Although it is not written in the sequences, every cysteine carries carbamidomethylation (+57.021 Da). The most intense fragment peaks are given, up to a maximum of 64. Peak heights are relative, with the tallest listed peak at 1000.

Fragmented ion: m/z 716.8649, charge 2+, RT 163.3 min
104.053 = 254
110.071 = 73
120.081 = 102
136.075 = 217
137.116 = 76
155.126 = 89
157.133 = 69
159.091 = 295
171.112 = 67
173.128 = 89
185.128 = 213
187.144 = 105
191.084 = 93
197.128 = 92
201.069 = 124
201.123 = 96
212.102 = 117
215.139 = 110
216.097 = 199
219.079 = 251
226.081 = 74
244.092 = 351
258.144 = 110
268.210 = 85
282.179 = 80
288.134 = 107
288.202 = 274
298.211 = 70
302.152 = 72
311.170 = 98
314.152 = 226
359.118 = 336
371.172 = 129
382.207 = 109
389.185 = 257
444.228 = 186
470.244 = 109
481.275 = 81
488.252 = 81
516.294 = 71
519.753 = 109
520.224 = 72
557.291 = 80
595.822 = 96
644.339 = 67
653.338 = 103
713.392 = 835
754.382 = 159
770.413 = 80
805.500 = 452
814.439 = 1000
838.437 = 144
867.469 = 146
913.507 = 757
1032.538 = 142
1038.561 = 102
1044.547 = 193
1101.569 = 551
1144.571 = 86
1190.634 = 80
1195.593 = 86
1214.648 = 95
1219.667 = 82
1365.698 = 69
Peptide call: MSLGMVTPVNDLR (high, 99%)
Molecular formula: C60H105N17O19S2
Monoisotopic mass: 1431.7214 Da
Precursor mass error: -4.3 ppm
Backbone bonds with an ion: 7 of 12
Observed mass: 1431.715 Da
Stretches of unproven order: M1-S2, P8-D11, L12-R13
Explained peaks: 814.439 -> y7; 713.392 -> y6; 913.507 -> y8; 1101.569 -> y10; 288.202 -> y2; 389.185 -> b4; 104.053 -> imm. M; 219.079 -> b2; 314.152 -> b3-18; 1044.547 -> y9; 371.172 -> b4-18; 201.069 -> b2-18; 258.144 -> internal SLG; 288.134 -> internal GMV; 311.170 -> internal PVN; 201.123 -> internal SL; 1214.648 -> y11; 191.084 -> a2; 197.128 -> internal PV; 173.128 -> internal SL-28; 520.224 -> b5; 302.152 -> internal LGM; 171.112 -> internal LG

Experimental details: The material is from Homo sapiens. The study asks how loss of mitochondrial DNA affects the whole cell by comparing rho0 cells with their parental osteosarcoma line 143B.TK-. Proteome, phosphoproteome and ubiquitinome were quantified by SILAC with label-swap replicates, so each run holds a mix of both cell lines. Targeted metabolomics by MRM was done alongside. The sample: material: cells; strain: 143B.TK- and its rho0 derivative (mixed); method: SILAC labelling, Q Exactive; silac mix: rho0 cells versus parental 143B.TK- cells; fraction: pH 11. Peptide fragmentation: HCD.